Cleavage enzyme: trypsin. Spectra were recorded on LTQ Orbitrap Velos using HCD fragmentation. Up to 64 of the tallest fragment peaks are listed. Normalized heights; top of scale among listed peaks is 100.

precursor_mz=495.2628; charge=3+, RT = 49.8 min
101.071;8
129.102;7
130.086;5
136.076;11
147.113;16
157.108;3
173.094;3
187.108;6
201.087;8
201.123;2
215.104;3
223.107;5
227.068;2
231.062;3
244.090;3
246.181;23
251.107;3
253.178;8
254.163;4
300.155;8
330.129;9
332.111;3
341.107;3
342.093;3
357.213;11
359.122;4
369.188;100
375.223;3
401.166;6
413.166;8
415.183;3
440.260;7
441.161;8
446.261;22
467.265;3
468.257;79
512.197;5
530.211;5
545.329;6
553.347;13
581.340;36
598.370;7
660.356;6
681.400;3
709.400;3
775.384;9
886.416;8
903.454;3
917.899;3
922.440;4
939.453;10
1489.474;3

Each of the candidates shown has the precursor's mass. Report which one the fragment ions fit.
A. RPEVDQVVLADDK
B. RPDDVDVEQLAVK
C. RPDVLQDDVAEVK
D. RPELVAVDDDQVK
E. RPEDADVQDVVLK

C, namely RPDVLQDDVAEVK.

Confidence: firm
Peak assignments: 101.071 imm. Q | 129.102 y1-H2O+ | 130.086 y1-NH3+ | 147.113 y1+ | 187.108 int. DV-CO | 201.087 int. AE | 215.104 int. DV | 231.062 int. DD | 246.181 y2+ | 254.163 b2+ | 300.155 int. VAE | 330.129 int. DDV | 357.213 y3-H2O+ | 359.122 int. QDD | 369.188 b3+ | 375.223 y3+ | 401.166 int. DDVA | 415.183 int. DVAE | 440.260 a4+ | 446.261 y4+ | 468.257 b4+ | 545.329 y5+ | 553.347 a5+ | 581.340 b5+ | 660.356 y6+ | 681.400 a6+ | 709.400 b6+ | 775.384 y7+ | 886.416 y8-NH3+ | 939.453 b8+